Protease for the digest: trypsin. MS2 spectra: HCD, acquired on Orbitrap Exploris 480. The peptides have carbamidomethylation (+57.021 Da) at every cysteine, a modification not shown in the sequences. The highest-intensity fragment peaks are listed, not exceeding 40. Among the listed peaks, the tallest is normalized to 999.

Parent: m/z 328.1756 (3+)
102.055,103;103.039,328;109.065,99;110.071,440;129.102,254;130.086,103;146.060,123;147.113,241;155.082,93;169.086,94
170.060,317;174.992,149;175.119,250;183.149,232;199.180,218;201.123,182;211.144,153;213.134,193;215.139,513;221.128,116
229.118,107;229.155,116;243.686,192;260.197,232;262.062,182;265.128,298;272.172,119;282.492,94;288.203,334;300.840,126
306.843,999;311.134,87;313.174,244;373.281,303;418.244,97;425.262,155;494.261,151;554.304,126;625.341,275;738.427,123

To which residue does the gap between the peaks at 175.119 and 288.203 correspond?
The residue mass of leucine or isoleucine (L/I) is 113.084, which matches the gap of 113.084.

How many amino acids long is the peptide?
Its length is 8 residues.

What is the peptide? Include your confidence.
M[+15.9949]PLAEHLR
Probability: 99%
Other contenders: n/a

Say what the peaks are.
175.119	y1
288.203	y2
425.262	y3
213.134	y3²⁺
554.304	y4
625.341	y5
313.174	y5²⁺
738.427	y6
418.244	y7²⁺
494.261	b5-CH4SO
306.843	precursor-CH4SO³⁺
102.055	imm. E
110.071	imm. H

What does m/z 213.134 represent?
The peak at m/z 213.134 is assigned to y3²⁺, which represents the last 3 residues (HLR), charge 2+.

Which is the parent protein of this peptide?
Sec-independent protein translocase protein TatC (tatC, A0AA37FFH5, Streptomyces albidoflavus), residues 18 to 25.

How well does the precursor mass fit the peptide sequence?
The m/z calculates to 328.1761, so the error is -1.6 ppm.

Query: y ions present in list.
y1, y2, y3, y4, y5, y6 and y7.